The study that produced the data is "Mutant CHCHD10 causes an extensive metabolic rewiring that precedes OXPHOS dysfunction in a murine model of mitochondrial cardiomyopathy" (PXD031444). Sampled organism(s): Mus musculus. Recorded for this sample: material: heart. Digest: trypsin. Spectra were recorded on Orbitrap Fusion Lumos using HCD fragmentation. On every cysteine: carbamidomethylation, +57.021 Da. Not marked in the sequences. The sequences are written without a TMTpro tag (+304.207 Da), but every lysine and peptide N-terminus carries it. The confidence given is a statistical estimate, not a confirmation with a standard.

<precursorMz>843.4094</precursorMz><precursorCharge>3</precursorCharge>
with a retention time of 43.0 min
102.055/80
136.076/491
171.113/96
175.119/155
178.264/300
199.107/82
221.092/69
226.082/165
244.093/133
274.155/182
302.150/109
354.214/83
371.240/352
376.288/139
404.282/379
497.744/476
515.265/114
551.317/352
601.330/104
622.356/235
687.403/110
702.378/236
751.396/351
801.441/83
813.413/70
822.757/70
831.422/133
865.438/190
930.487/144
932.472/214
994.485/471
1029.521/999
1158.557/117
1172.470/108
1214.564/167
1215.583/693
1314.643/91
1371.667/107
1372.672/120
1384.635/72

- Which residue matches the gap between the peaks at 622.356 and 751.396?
  They sit 129.040 apart, and that matches glutamate (E) (residue mass 129.043).

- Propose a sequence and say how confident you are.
  VM[Oxidation]AENEYGVGEPTETTEPVR
Confidence: 99%

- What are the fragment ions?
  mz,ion
175.119,y1 +R
371.240,y3 +PV
601.330,y5 +TE
702.378,y6 +T
831.422,y7 +E
932.472,y8 +T
1029.521,y9 +P
515.265,y9(2+)
1158.557,y10 +E
1215.583,y11 +G
1314.643,y12 +V
1371.667,y13 +G
404.282,b1 +V
551.317,b2 +M[Oxidation]
622.356,b3 +A
751.396,b4 +E
865.438,b5 +N
994.485,b6 +E
1214.564,b8 +YG
354.214,y3-NH3
813.413,y7-H2O
687.403,b4-CH4SO
801.441,b5-CH4SO
930.487,b6-CH4SO
376.288,a1
171.113,internal PT-CO
199.107,internal PT
221.092,internal YG
226.082,internal EN-H2O
244.093,internal EN
102.055,immonium E
136.076,immonium Y
1372.672,y13 isotope

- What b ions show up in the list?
  b1, b2, b3, b4, b5, b6 and b8.

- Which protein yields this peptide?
  Titin (Ttn, A2ASS6), residues 22730 to 22749.